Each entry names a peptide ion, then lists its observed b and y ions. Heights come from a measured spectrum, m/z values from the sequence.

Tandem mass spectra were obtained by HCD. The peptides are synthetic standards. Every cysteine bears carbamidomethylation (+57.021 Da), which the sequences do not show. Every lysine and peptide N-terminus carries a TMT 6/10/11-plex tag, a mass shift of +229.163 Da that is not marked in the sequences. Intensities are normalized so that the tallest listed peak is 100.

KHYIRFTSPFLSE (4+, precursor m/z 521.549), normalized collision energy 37
148.060 (100) y1
235.092 (89) y2
294.218 (10) b1++
348.177 (2) y3
362.747 (7) b2++
386.250 (5) b5+++
435.273 (2) b6+++
444.279 (7) b3++
468.955 (11) b7+++
497.966 (60) b8+++
500.821 (5) b4++
530.317 (52) b9+++
578.871 (5) b5++
579.340 (77) b10+++
587.428 (5) b1
617.034 (9) b11+++
646.045 (2) b12+++
652.406 (2) b6++
702.929 (10) b7++
746.445 (32) b8++
794.972 (9) b9++
868.506 (43) b10++
887.550 (1) b3

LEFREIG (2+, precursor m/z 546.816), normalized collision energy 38
189.123 (19) y2
343.254 (38) b1
388.237 (59) b4++
452.758 (66) b5++
472.297 (100) b2
474.267 (5) y4
509.300 (17) b6++
619.365 (33) b3
621.336 (73) y5
750.378 (30) y6

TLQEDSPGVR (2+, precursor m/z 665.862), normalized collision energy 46
175.119 (96) y1
274.187 (19) y2
331.218 (56) b1
428.262 (33) y4
444.302 (34) b2
515.294 (100) y5
572.361 (29) b3
630.321 (11) y6
701.403 (15) b4
759.363 (4) y7
816.430 (49) b5
887.422 (4) y8
903.462 (14) b6
1000.506 (8) y9
1057.536 (6) b8

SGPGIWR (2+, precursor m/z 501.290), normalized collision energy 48
175.119 (100) y1
314.682 (3) y5++
317.202 (33) b1
343.193 (1) y6++
361.198 (14) y2
374.224 (57) b2
471.276 (8) b3
474.282 (2) y3
528.298 (84) b4
531.304 (4) y4
628.357 (6) y5
641.382 (9) b5
685.378 (5) y6